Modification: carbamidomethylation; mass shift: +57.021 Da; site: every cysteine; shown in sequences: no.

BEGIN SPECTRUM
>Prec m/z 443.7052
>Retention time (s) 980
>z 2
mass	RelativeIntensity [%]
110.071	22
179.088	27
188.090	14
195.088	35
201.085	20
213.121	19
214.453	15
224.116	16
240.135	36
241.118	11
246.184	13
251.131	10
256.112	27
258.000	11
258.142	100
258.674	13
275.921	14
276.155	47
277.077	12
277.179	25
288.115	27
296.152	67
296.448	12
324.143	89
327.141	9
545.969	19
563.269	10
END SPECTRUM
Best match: no confident match

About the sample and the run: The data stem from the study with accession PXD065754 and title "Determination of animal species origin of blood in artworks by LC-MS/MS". Experimental condition: extract: tryptic peptide digest. Proteolysis was carried out with trypsin. Spectrometer: timsTOF HT.